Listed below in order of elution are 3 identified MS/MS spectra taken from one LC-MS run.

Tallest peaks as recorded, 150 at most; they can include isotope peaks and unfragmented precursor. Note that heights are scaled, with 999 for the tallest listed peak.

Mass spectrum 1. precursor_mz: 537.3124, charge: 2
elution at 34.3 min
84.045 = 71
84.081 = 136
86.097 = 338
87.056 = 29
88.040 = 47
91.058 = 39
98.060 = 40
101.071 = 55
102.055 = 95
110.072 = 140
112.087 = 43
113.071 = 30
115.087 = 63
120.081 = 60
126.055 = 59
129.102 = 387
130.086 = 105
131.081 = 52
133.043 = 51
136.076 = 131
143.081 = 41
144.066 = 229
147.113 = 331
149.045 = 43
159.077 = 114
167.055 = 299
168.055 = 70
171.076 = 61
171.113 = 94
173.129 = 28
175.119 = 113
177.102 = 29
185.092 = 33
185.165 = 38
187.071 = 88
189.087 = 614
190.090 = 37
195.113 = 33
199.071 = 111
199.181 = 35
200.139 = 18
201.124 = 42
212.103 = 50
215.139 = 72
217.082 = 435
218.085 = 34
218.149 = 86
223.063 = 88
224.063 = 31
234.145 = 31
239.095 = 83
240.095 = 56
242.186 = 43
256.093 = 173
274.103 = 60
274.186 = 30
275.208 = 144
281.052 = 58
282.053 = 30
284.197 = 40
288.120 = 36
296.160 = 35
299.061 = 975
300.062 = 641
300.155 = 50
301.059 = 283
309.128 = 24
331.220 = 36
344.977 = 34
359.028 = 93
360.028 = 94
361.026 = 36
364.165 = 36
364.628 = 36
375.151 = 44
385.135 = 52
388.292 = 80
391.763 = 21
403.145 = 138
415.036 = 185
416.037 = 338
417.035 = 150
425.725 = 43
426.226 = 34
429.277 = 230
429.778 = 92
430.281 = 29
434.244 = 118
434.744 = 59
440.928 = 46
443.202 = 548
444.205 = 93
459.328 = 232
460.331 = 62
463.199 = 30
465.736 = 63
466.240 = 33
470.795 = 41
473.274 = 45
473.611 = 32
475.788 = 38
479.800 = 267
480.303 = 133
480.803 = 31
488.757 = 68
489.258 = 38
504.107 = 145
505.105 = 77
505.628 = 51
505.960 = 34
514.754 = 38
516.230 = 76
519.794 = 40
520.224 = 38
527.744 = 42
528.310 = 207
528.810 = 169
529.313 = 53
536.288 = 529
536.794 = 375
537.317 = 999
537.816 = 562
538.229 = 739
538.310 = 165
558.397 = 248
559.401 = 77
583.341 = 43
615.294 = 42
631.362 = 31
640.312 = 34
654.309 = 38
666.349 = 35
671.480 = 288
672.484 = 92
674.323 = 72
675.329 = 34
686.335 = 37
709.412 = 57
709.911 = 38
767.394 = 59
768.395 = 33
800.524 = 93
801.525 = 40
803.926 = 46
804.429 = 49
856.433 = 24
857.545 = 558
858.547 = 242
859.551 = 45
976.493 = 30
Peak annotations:
- precursor^2, 537.32
- a2, 189.09
- precursor^2 M+1, 537.82
- y8, 857.55
- b2, 217.08
- y1-18, 129.10
- imm(L/I), 86.10
- y1, 147.11
- y6, 671.48
- y9^2, 479.80
- y5, 558.40
- y8 M+1, 858.55
- y4, 459.33
- y8^2, 429.28
- precursor-18^2, 528.31
- b3-18, 256.09
- precursor-18^2 M+1, 528.81
- y2, 275.21
- b4, 403.15
- imm(K-17), 84.08
- y9^2 M+1, 480.30
- b2-18, 199.07
- y1-17, 130.09
- imm(E), 102.06
- y7, 800.52
- y8^2 M+1, 429.78
- y6 M+1, 672.48
- y3, 388.29
- y5 M+1, 559.40
- b5, 516.23
- imm(E-18), 84.05
- y4 M+1, 460.33
- b3, 274.10
- precursor-18^2 M+2, 529.31
- b4-18, 385.14
- GEL internal, 300.16
- a1, 88.04
- y8 M+2, 859.55
- a4, 375.15
- b6, 615.29
- y9-18^2, 470.80
- y7 M+1, 801.53
- LVA internal, 284.20
- b7, 686.34
- a2 M+1, 190.09
- TGE internal, 288.12
- b2 M+1, 218.09
- y9^2 M+2, 480.80
- y8^2 M+2, 430.28
- y7-18^2, 391.76
Hits:
- DTGELVALKK | high, 85%
- other | very low, 15%
Matched intensity: 46%; Cleavages seen: 9 of 9

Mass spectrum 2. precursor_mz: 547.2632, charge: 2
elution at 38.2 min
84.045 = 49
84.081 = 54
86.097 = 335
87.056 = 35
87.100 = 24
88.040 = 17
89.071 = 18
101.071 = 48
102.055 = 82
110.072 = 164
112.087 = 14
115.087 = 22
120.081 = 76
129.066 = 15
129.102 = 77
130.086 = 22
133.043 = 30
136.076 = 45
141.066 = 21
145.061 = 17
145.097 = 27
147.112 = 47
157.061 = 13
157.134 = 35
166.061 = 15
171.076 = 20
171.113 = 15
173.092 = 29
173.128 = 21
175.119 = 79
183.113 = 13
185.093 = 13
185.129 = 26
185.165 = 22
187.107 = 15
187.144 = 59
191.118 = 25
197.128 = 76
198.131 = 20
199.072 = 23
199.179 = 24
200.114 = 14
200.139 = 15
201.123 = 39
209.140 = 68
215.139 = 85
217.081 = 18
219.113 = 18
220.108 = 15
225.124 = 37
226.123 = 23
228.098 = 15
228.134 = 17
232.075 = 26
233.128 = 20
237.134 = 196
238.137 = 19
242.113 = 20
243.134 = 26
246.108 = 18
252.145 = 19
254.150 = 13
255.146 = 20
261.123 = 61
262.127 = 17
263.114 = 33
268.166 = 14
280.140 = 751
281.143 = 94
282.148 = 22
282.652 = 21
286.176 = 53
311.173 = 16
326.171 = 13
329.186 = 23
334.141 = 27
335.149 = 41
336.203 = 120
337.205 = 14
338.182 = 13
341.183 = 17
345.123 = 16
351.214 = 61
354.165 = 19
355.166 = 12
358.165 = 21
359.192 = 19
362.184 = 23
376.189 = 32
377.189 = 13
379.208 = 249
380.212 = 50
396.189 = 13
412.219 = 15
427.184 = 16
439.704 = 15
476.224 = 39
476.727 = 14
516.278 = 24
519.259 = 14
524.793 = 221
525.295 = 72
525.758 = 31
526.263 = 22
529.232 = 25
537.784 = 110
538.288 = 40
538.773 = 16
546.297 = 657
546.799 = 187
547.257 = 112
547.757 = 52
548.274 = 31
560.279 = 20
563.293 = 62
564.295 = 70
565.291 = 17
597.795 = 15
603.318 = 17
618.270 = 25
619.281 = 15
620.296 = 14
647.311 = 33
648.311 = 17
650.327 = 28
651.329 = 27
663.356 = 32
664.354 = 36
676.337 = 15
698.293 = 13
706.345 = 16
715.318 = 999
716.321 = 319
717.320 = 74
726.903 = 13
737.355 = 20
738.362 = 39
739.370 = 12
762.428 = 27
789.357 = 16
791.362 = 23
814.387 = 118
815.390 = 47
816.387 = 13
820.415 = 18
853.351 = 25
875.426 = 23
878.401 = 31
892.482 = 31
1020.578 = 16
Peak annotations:
- y6, 715.32
- b2, 280.14
- y6 M+1, 716.32
- b3, 379.21
- HV internal, 237.13
- imm(H), 110.07
- y7, 814.39
- b2 M+1, 281.14
- imm(E), 102.06
- y1, 175.12
- VP internal, 197.13
- y6 M+2, 717.32
- HV-28 internal, 209.14
- a3, 351.21
- b3 M+1, 380.21
- imm(E-18), 84.05
- y7 M+1, 815.39
- y2, 335.15
- y8^2, 476.22
- imm(C(cam)), 133.04
- y5, 618.27
- a1, 115.09
- b2 M+2, 282.15
- y6^2, 358.17
- VP internal M+1, 198.13
- HV internal M+1, 238.14
- a2, 252.15
- imm(R-17), 112.09
- y8^2 M+1, 476.73
- VPG internal, 254.15
- y6-17, 698.29
- y7 M+2, 816.39
Hits:
- (+43.01)-VHVPGPEC(+57.02)R | very high, 99%
Matched intensity: 45%; Cleavages seen: 6 of 8; Organism: Homo sapiens

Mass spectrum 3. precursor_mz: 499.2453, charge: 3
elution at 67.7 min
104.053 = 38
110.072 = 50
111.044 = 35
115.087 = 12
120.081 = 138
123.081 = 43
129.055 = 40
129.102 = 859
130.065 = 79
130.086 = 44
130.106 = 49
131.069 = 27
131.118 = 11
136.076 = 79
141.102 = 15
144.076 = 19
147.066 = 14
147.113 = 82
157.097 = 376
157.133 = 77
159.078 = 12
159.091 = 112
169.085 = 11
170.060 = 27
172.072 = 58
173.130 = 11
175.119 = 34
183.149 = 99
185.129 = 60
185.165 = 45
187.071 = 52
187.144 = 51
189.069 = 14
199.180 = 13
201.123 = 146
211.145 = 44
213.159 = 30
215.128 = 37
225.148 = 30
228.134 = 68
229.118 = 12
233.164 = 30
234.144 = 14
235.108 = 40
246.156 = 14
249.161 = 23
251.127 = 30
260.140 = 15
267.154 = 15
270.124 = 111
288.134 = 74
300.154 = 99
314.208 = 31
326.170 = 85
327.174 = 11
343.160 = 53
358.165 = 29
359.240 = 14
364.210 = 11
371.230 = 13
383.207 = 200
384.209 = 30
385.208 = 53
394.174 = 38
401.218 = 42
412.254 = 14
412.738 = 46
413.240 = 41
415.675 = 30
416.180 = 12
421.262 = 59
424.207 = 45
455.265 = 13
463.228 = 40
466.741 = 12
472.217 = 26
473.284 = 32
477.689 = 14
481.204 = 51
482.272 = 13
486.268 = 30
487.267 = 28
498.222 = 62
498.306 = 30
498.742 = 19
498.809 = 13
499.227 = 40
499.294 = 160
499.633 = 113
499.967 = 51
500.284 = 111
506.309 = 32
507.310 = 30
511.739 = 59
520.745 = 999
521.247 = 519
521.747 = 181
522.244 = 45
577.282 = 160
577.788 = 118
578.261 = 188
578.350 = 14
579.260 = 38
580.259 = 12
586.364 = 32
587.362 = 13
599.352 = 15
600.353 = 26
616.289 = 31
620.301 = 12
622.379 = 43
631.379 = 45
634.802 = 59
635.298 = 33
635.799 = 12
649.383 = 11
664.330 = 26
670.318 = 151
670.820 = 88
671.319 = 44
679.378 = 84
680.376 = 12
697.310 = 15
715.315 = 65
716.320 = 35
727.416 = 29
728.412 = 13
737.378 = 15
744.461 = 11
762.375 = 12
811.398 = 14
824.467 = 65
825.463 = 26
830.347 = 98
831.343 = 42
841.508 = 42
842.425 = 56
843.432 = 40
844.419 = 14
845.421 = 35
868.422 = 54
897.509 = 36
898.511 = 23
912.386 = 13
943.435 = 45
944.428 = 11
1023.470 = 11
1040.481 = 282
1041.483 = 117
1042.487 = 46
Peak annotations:
- y9^2, 520.75
- a1, 129.10
- y9^2 M+1, 521.25
- b1, 157.10
- y9, 1040.48
- y5, 578.26
- y9^2 M+2, 521.75
- y10^2, 577.28
- y12^2, 670.32
- DI-28 internal, 201.12
- y10^2 M+1, 577.79
- y9 M+1, 1041.48
- ADI internal, 300.15
- IP-28 internal, 183.15
- y7, 830.35
- y12^2 M+1, 670.82
- DIP internal, 326.17
- y1, 147.11
- b2, 228.13
- y6, 715.32
- y11^2, 634.80
- y9-18^2, 511.74
- b3, 343.16
- AD internal, 187.07
- y4, 481.20
- imm(H), 110.07
- a1 M+1, 130.11
- y9 M+2, 1042.49
- y8, 943.44
- y1-17, 130.09
- IP internal, 211.15
- y12^2 M+2, 671.32
- PIDH internal, 463.23
- y5 M+1, 579.26
- y3, 394.17
- y6 M+1, 716.32
- y11^2 M+1, 635.30
- y7^2, 415.68
- y6^2, 358.17
- y8^2, 472.22
- y6-18, 697.31
- y2, 234.14
- y5 M+2, 580.26
- y11^2 M+2, 635.80
- AD-28 internal, 159.08
- DI internal, 229.12
- y7^2 M+1, 416.18
- DIP internal M+1, 327.17
- y9-17, 1023.47
Hits:
- (+43.01)-IADIPIDHPSC(+57.02)SK | very high, 99%
Matched intensity: 60%; Cleavages seen: 12 of 12; Organism: Homo sapiens

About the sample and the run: Derived from Homo sapiens. Recorded for this sample: strain: U2OS; treatment: untreated; time: 0 h; extract: His10-SUMO-2 conjugate purification (denaturing). Digestion: trypsin. Acquired with HCD fragmentation.